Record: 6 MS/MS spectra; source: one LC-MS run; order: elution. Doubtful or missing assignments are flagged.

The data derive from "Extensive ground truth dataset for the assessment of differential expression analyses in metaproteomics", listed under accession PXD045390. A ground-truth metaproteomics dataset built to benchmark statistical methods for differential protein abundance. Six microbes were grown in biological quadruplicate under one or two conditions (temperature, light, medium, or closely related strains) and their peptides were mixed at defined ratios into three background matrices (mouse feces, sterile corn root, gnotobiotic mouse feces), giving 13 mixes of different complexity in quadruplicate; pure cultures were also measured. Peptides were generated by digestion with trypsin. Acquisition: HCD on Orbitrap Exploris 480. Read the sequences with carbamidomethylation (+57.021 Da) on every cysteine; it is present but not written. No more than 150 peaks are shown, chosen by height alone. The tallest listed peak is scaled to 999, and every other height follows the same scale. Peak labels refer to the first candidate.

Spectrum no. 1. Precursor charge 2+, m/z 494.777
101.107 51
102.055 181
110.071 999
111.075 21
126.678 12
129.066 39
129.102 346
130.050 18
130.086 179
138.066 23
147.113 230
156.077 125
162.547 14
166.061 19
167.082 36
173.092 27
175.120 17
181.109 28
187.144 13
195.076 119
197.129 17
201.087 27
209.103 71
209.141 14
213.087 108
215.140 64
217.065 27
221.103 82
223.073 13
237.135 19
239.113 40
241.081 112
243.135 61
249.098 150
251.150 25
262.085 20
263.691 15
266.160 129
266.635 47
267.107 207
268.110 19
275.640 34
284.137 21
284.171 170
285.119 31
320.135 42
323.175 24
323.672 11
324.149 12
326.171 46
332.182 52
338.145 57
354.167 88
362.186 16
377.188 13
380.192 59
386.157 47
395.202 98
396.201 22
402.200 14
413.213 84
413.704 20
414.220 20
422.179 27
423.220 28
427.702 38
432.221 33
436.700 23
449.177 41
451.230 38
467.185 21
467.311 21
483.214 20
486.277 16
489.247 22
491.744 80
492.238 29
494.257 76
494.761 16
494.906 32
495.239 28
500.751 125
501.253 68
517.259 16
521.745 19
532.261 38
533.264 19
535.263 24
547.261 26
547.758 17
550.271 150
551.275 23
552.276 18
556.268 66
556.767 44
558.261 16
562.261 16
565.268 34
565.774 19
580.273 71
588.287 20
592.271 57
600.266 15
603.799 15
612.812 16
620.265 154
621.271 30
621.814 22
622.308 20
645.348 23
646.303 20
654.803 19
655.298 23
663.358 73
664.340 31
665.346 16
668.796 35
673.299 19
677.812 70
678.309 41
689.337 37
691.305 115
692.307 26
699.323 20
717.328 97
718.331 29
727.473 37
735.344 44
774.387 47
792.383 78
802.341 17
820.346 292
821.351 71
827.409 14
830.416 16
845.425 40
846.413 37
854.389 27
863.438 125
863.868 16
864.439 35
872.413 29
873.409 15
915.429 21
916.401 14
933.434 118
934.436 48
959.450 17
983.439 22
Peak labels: no assignments
Top candidate: not identified
Measured neutral mass: 987.539 Da

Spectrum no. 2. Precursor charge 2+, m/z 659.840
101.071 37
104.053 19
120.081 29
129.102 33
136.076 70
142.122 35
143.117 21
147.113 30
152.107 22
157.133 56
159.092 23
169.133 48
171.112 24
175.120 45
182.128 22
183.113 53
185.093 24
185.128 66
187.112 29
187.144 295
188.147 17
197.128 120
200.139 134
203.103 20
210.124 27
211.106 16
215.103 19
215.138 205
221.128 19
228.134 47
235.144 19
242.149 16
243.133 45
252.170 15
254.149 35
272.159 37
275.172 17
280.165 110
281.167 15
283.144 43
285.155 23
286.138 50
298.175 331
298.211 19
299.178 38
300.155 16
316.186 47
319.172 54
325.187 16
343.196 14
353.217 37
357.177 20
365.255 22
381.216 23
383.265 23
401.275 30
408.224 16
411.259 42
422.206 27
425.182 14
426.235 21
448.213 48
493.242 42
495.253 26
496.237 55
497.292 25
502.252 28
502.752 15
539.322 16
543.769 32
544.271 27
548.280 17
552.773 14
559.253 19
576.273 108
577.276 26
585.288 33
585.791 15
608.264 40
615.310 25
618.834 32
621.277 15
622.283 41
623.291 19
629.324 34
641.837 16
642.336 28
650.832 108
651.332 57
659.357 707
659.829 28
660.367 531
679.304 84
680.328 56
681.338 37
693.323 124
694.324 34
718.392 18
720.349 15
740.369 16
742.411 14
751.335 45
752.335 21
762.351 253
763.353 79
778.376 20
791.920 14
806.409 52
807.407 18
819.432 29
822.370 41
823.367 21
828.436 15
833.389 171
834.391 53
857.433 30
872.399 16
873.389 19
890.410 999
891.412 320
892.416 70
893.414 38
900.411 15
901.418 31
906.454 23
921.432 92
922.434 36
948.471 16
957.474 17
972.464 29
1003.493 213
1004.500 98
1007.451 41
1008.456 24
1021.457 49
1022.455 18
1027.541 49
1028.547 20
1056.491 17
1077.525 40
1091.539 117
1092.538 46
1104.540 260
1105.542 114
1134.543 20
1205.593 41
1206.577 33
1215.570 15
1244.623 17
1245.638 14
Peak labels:
  175.12 y1
  319.17 y3
  448.21 y4
  576.27 y5
  762.35 y6
  833.39 y7
  890.41 y8
  1003.49 y9
  502.25 y9++
  1104.54 y10
  552.77 y10++
  1205.59 y11
  215.14 b2
  316.19 b3
  872.40 y8-H2O
  873.39 y8-NH3
  493.24 y9-H2O++
  543.77 y10-H2O++
  197.13 b2-H2O
  298.18 b3-H2O
  411.26 b4-H2O
  539.32 b6-H2O
  187.14 a2
  650.83 precursor-H2O++
  143.12 internal IG-CO
  171.11 internal IG
  185.09 internal TT-H2O
  203.10 internal TT
  242.15 internal IGA
  254.15 internal TIG-H2O
  272.16 internal TIG
  343.20 internal TIGA
  101.07 imm(Q)
  159.09 imm(W)
  188.15 a2 iso1
  299.18 b3-H2O iso1
  502.75 y9++ iso1
  544.27 y10-H2O++ iso1
  577.28 y5 iso1
  651.33 precursor-H2O++ iso1
  763.35 y6 iso1
  834.39 y7 iso1
  891.41 y8 iso1
  892.42 y8 iso2
  893.41 y8 iso3
  1004.50 y9 iso1
  1105.54 y10 iso1
Top candidate: LTTIGAWQEGSR (near certain, 99%)
Mods: none | Theoretical neutral mass: 1317.6677 Da | Measured neutral mass: 1317.665 Da
Apparently also in the isolation window: QVGLDIAEAM[Oxidation]QK (2+), giving y1 147.11, b2 228.13, y2 275.17, b3 285.16, y3 422.21, y5 622.28, y6 693.32, y7 806.41, y8 921.43, y10 1091.54

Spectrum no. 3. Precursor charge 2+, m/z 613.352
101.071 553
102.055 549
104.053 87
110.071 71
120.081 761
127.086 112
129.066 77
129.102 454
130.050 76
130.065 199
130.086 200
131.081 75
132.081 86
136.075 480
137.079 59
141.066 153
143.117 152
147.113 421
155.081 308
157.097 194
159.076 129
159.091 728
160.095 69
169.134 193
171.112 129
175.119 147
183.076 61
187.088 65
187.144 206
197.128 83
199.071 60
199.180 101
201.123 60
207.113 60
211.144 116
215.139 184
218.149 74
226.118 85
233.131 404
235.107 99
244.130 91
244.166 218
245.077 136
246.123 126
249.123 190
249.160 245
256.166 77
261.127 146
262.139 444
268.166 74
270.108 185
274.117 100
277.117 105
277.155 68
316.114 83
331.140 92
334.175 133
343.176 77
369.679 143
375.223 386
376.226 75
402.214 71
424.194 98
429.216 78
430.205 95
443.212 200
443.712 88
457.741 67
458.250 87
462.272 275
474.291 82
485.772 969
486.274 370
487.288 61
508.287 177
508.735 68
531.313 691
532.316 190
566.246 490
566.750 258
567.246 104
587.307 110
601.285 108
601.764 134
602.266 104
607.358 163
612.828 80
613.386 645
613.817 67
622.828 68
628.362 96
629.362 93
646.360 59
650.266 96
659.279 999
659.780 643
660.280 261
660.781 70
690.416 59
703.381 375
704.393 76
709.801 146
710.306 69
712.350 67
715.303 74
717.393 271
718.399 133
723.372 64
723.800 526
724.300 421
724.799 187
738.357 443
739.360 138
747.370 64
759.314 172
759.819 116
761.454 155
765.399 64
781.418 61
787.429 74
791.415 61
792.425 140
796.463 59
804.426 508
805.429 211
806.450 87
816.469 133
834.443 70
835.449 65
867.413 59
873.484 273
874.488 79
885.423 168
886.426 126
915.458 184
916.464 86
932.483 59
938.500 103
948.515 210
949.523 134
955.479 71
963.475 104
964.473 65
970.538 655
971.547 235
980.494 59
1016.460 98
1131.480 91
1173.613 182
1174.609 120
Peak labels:
  147.11 y1
  646.36 y6
  703.38 y7
  816.47 y8
  873.48 y9
  970.54 y10
  485.77 y10++
  157.10 b2
  256.17 b3
  130.09 y1-NH3
  129.10 a2
  104.05 imm(M)
  486.27 y10++ iso1
  874.49 y9 iso1
  971.55 y10 iso1
Top candidate: VGVPGIGGPMLTK (very likely, 95%)
Mods: none | Theoretical neutral mass: 1224.6900 Da | Measured neutral mass: 1224.689 Da
Apparently also in the isolation window: TLDRDHFMDADEAQSWGVIDK (4+), giving b2 215.14, y2 262.14, y3 375.22, y4 474.29, y5 531.31, y6 717.39, b6 738.36, y7 804.43, b7 885.42, y8 932.48, b8 1016.46, b9 1131.48

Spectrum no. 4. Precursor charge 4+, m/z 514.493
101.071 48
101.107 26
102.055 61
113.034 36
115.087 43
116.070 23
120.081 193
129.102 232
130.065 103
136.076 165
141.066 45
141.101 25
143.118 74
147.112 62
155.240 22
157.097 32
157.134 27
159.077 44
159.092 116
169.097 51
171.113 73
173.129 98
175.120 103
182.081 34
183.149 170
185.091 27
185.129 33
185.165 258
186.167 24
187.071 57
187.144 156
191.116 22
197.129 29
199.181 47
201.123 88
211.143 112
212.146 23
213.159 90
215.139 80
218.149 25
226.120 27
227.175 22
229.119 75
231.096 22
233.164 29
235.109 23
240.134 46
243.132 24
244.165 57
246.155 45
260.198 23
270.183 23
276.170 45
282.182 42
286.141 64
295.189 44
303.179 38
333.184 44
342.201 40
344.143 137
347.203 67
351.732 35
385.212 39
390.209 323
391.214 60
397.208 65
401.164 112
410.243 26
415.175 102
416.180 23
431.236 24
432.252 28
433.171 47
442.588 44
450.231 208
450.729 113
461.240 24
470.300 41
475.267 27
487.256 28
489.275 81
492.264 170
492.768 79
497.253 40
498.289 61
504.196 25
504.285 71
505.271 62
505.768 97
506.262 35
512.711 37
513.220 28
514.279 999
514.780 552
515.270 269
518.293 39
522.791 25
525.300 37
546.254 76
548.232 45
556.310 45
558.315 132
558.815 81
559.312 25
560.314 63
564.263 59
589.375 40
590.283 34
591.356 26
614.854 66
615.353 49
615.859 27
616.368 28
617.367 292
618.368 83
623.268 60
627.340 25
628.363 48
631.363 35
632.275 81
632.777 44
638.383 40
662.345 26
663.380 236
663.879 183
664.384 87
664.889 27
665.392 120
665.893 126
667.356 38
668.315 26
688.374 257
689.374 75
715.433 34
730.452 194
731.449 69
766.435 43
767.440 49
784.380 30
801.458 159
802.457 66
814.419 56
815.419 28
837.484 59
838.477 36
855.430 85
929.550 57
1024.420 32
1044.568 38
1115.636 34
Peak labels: no assignments
Top candidate: no confident match
Measured neutral mass: 2053.943 Da
Some peaks fit a peptide that may have been co-isolated: FKEVILPLADKLGAAVGASR (4+), giving y1 175.12, b2 276.17, y4 390.21, y5 489.28, b4 504.29, y6 560.31, b5 617.37, y8 688.37, b6 730.45, y9 801.46, y10 929.55

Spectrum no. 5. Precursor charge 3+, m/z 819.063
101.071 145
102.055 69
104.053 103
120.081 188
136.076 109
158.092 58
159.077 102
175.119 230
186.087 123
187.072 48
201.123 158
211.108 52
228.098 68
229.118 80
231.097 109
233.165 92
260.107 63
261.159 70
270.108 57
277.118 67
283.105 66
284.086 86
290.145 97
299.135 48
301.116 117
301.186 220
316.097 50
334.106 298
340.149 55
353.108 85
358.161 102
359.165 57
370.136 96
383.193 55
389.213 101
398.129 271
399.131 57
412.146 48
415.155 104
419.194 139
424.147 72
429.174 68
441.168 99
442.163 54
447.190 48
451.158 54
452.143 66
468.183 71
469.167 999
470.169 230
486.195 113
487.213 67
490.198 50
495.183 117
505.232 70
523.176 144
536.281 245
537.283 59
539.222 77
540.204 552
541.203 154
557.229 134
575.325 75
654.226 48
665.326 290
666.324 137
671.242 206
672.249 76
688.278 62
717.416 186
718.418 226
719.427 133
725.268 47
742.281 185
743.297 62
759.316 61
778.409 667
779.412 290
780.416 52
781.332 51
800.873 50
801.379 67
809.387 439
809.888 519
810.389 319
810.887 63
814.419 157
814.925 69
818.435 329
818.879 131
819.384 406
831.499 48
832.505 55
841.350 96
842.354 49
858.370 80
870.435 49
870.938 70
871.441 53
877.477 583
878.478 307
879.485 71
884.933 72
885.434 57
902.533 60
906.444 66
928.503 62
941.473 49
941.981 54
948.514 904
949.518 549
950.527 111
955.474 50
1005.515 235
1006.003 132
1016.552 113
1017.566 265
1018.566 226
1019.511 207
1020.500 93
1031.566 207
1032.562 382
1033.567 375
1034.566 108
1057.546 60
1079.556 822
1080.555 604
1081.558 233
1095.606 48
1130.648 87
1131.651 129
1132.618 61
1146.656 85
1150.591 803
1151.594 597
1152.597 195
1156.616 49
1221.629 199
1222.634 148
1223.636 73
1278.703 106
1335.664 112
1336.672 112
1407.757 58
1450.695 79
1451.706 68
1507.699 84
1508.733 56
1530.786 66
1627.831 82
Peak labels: no assignments
Top candidate: unidentified
Measured neutral mass: 2454.167 Da
Some peaks fit a peptide that may have been co-isolated: QGDNAAMAVIEFVDR (2+), giving y1 175.12, b2 186.09, y2 290.15, b3 301.12, y3 389.21, b4 415.16, b5 486.20, y4 536.28, b6 557.23, y5 665.33, y6 778.41, y7 877.48, y8 948.51, y9 1079.56, y10 1150.59, y11 1221.63, y12 1335.66, y13 1450.70

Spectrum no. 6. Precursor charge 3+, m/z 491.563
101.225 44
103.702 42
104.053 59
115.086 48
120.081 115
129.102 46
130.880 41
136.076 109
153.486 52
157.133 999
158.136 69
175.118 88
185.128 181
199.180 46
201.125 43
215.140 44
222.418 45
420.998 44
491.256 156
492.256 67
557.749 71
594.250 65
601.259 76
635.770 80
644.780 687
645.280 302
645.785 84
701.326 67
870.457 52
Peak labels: no assignments
Top candidate: no peptide assigned
Measured neutral mass: 1471.667 Da